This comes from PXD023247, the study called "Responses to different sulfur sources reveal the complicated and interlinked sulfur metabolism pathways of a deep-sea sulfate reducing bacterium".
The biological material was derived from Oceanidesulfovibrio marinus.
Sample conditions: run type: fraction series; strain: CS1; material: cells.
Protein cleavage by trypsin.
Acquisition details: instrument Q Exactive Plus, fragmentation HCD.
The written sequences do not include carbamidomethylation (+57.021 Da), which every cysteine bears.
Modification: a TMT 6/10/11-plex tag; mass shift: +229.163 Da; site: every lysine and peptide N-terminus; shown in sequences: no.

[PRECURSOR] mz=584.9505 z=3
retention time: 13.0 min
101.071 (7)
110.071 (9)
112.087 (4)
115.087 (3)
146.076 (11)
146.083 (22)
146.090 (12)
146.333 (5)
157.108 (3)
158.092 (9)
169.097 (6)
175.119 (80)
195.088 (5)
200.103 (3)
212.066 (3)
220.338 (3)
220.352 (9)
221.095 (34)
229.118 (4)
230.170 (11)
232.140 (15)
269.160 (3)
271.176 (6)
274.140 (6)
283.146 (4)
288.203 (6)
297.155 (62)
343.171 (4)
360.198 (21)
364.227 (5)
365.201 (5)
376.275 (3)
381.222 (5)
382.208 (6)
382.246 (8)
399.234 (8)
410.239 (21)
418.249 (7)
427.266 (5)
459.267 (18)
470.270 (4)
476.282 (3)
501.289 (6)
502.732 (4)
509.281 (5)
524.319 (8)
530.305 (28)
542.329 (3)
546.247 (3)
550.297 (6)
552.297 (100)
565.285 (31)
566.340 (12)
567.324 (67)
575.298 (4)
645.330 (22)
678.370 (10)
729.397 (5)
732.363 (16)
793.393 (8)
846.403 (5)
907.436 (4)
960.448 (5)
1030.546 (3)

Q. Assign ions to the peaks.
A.
101.071 → immonium Q
112.087 → immonium R-NH3
157.108 → y_1-H2O
158.092 → y_1-NH3
175.119 → y_1
230.170 → whole tag
232.140 → y_2
343.171 → y_3-NH3
360.198 → y_3
418.249 → b_2
459.267 → y_4
501.289 → b_3-CH4SO
530.305 → y_5
565.285 → b_3
645.330 → y_6
678.370 → b_4
729.397 → b_5-CH4SO
732.363 → y_7
793.393 → b_5
846.403 → y_8
907.436 → b_6
960.448 → y_9

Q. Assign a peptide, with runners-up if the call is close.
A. TSM(ox)LDNNSDAVQGR
Posterior probability: 99%

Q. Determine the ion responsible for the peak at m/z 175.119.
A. mz=175.119; ion=y_1; description=the last residue (R), charge 1+

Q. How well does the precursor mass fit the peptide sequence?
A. From the calculated m/z, 584.9510, an error of -0.8 ppm follows.

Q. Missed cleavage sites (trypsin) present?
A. None present.